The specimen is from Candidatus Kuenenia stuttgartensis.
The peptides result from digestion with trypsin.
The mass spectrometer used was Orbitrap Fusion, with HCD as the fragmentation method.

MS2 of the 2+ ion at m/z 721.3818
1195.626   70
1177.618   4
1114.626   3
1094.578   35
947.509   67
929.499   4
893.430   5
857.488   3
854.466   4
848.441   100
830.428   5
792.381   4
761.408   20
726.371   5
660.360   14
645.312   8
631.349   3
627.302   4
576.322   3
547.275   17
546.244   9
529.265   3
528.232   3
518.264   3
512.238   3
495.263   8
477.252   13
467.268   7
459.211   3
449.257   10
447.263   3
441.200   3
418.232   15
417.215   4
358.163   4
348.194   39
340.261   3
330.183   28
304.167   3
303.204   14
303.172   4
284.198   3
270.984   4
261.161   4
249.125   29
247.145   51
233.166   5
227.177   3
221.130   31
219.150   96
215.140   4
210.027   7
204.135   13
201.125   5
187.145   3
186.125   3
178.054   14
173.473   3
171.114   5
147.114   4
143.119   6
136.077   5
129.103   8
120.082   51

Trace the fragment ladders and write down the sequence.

For the precursor at m/z 721.3818 in charge state 2+, the neutral mass is 1440.749 Da.

y ions read from the C-terminal end; the starting point is water plus a proton (19.018):
y1 147.114: +128.096 = K
y2 204.135: +57.021 = G
y3 303.204: +99.069 = V
y4 418.232: +115.028 = D
y5 547.275: +129.043 = E
y6 660.360: +113.085 = L/I
y7 761.408: +101.048 = T
y8 848.441: +87.033 = S
y9 947.509: +99.068 = V
y10 1094.578: +147.069 = F
y11 1195.626: +101.048 = T
The last y ion falls 246.13 short of MH+, which corresponds to a mass that would fit F + V

With a proton (1.007) as the starting point, the b ladder from the N-terminus reads:
b2 247.145: +246.138 = a mass that would fit F + V
b3 348.194: +101.049 = T
b4 495.263: +147.069 = F

These steps get as far as (246.138 Da)TFVSTLEDVGK, leaving the gaps open. L stands for leucine or isoleucine, which have the same mass.

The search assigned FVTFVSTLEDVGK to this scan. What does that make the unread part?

The gap of 246.138 is FV, calculated 246.137.
Whole peptide: calculated 1440.750 Da, measured 1440.749.

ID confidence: 99%
Interpreted peaks:
- 147.114: y1 +K
- 204.135: y2 +G
- 303.204: y3 +V
- 418.232: y4 +D
- 547.275: y5 +E
- 660.360: y6 +L
- 761.408: y7 +T
- 848.441: y8 +S
- 947.509: y9 +V
- 1094.578: y10 +F
- 1195.626: y11 +T
- 247.145: b2 +FV
- 348.194: b3 +T
- 495.263: b4 +F
- 129.103: y1-H2O
- 186.125: y2-H2O
- 529.265: y5-H2O
- 830.428: y8-H2O
- 929.499: y9-H2O
- 1177.618: y11-H2O
- 330.183: b3-H2O
- 477.252: b4-H2O
- 576.322: b5-H2O
- 219.150: a2
- 467.268: a4
- 187.145: TL-CO internal
- 201.125: VT internal
- 215.140: TL internal
- 221.130: TF-CO internal
- 249.125: TF internal
- 358.163: LED internal
- 447.263: VTFV internal
- 459.211: TLED internal
- 120.082: Imm-F